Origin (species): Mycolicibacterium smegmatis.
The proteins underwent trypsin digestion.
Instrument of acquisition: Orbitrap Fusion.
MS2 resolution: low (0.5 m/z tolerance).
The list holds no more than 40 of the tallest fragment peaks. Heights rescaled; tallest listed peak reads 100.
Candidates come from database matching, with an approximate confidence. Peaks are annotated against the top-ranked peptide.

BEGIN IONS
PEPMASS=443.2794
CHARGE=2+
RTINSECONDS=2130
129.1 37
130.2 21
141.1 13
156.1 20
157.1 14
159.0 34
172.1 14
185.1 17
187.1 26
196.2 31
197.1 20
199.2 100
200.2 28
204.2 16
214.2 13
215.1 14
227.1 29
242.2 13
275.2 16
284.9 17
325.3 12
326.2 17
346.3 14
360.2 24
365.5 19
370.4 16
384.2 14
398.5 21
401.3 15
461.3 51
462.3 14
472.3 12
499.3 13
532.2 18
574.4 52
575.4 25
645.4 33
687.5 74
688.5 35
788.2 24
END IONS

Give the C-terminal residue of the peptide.
That is arginine (R).

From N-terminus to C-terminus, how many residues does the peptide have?
It has 9 residues.

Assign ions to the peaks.
360.2 y4, 461.3 y5 +T, 574.4 y6 +L, 687.5 y7 +I, 199.2 b2 +VV, 214.2 y2-H2O, 215.1 y2-NH3, 462.3 y5 M+1, 575.4 y6 M+1, 688.5 y7 M+1

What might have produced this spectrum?
VVILTGAGR [good, 95%]